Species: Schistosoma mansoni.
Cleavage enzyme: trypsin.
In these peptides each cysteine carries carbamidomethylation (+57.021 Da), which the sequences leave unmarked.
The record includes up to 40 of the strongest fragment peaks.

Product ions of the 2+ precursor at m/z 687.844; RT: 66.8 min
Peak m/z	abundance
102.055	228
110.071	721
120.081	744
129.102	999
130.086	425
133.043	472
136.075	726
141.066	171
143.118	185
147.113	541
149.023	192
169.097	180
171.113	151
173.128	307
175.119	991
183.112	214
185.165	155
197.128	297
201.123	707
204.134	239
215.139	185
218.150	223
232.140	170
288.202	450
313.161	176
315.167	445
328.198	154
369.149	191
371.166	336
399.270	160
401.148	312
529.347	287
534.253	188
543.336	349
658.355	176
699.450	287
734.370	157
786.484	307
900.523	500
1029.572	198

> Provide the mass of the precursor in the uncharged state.
It is 1373.673 Da, since (m/z − 1.00728) × 2 gives that value.

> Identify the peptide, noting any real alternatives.
ANCENSGILQLR (99%)

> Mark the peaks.
175.119 [y1]; 900.523 [y8]; 133.043 [imm(C(cam))]; 288.202 [y2]; 786.484 [y7]; 699.450 [y6]; 529.347 [y4]; 102.055 [imm(E)]; 1029.572 [y9]

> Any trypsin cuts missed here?
None present.

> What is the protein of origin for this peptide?
Ubiquitin-like-conjugating enzyme ATG3 (G4VTM4), residues 196 to 207.